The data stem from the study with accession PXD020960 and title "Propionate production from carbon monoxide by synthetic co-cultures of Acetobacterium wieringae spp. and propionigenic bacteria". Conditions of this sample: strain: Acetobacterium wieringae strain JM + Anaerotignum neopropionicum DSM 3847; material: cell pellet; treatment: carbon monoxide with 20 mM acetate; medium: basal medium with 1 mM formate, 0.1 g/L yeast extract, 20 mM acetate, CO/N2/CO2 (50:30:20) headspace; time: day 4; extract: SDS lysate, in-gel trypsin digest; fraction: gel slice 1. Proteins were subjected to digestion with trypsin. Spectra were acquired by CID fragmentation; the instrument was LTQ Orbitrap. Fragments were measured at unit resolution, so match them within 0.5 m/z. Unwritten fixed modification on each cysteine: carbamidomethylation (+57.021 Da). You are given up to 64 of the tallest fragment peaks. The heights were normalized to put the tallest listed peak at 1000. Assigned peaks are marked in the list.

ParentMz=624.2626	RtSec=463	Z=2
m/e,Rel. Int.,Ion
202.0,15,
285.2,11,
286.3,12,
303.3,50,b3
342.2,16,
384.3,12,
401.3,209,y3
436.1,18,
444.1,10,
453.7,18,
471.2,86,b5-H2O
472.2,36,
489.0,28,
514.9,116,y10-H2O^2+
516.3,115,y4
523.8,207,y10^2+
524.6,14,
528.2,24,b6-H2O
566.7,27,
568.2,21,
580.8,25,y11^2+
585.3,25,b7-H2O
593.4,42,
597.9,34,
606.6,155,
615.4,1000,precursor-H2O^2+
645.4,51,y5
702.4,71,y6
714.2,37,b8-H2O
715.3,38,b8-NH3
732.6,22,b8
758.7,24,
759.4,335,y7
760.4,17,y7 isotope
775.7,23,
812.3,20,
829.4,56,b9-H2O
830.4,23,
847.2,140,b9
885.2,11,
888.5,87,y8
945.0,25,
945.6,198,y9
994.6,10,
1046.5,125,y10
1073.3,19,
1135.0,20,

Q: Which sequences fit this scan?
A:
* SNTGEGGEDPER: very high, 99%

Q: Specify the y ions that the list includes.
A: y3, y4, y5, y6, y7, y8, y9, y10 and y11.

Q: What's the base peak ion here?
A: Peak at m/z 615.4, assigned precursor-H2O^2+: the whole peptide after loss of water.